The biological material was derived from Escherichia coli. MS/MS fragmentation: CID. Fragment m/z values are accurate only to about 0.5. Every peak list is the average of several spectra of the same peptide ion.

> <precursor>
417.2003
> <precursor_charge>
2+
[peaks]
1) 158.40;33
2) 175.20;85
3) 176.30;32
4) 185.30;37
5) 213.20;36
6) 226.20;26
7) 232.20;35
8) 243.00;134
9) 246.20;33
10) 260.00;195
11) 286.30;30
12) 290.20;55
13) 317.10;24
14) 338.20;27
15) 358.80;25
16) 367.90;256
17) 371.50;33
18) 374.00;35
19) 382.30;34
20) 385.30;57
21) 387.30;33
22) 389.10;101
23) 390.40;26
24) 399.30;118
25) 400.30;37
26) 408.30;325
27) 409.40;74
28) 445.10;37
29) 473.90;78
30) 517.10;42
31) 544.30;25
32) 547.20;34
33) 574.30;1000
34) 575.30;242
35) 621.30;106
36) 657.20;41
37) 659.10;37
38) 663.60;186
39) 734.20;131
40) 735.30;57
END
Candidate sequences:
  VC(cam)GQVDR 99%
Mods: carbamidomethylation on C2; Matched intensity: 69%; Protein: Glyoxylate/hydroxypyruvate reductase A (ghrA, P75913); Residues: 302-308; Residues whose order the peaks leave open: none
Annotation: 175.20 [y1], 243.00 [b2-NH3], 260.00 [b2], 290.20 [y2], 317.10 [b3], 367.90 [y6²⁺], 389.10 [y3], 408.30 [prec-H2O²⁺], 445.10 [b4], 517.10 [y4], 544.30 [b5], 574.30 [y5], 575.30 [y5 M+1], 659.10 [b6], 734.20 [y6], 735.30 [y6 M+1]